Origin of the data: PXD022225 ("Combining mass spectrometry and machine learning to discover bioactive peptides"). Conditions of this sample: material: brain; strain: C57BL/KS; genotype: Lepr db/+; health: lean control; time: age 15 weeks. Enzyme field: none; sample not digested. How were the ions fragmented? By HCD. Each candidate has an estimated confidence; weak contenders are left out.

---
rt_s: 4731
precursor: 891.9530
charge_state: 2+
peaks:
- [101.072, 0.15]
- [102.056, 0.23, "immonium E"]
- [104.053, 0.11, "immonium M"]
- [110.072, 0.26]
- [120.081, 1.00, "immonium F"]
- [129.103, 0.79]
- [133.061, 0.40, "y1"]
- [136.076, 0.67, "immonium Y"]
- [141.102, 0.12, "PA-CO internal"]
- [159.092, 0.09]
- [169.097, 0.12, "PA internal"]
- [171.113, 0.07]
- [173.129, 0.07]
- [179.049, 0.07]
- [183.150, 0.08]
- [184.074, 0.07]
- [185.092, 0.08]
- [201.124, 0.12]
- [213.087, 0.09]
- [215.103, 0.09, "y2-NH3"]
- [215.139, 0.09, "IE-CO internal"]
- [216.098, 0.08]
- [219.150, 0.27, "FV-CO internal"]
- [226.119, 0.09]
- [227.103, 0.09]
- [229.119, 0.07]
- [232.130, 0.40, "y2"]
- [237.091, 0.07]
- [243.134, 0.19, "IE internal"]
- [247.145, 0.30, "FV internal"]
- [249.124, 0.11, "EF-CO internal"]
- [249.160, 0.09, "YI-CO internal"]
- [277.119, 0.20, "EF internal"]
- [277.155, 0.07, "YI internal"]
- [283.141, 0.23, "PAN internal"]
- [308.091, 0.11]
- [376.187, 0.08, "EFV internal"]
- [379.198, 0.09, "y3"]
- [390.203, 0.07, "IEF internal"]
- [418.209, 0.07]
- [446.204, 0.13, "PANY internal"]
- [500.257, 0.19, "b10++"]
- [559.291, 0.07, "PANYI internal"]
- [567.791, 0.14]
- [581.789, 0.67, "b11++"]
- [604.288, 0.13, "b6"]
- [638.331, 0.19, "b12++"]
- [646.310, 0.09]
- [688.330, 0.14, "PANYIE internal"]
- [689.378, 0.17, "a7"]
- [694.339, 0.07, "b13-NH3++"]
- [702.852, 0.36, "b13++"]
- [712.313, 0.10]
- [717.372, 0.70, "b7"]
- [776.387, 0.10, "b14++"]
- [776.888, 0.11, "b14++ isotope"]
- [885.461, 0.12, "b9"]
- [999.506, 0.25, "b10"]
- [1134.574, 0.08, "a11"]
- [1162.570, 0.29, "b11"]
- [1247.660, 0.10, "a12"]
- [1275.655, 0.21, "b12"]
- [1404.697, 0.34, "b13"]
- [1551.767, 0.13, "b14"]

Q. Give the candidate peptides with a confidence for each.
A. TGRTGMLPANYIEFVN
Probability: 0.99

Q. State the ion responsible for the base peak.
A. m/z 120.081 is identified as immonium F, representing the immonium ion of phenylalanine.

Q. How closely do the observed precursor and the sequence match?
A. The m/z should be 891.9458 in theory, so the error is +8.1 ppm.

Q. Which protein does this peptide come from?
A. LIM zinc-binding domain-containing Nebulette (Nebl, Q9DC07), residues 255 to 270.

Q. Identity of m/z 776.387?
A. The signal at m/z 776.387 is annotated b14++: the first 14 residues (TGRTGMLPANYIEF), charge 2+.